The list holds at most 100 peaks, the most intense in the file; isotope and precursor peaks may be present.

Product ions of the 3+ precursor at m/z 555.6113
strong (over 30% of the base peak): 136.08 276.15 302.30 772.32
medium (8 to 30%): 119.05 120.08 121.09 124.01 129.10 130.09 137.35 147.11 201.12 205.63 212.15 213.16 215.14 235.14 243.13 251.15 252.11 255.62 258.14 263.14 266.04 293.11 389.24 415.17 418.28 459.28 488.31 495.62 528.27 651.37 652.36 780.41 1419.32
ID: YNHLEDLEYVLEK
Certainty: 0.99
PTMs: none
Elemental formula: C76H113N17O25
Precursor mass error: +1.6 ppm
Cleavages seen: 9 of 12
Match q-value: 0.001
Protein: Ornithine aminotransferase (G6F51_006759, A0A9P6YAE9)
Organism: Rhizopus oryzae
Peak assignments: 129.10 = y1-H2O; 130.09 = y1-NH3; 136.08 = immonium Y; 147.11 = y1; 213.16 = internal-VL; 215.14 = internal-LE-CO; 235.14 = internal-YV-CO; 243.13 = internal-LE; 251.15 = internal-HL; 252.11 = internal-NH; 258.14 = y2-H2O; 263.14 = internal-YV; 276.15 = y2; 293.11 = internal-EY; 389.24 = y3; 415.17 = b3; 488.31 = y4; 528.27 = b4; 651.37 = y5; 772.32 = b6; 780.41 = y6

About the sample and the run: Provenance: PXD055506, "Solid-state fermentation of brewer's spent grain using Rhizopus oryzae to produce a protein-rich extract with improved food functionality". Species listed for the study: Hordeum vulgare and Rhizopus arrhizus. Sample details: treatment: solid-state fermentation with Rhizopus oryzae; material: brewer's spent grain. The protease used was trypsin. Recorded with HCD fragmentation (instrument: Q Exactive HF).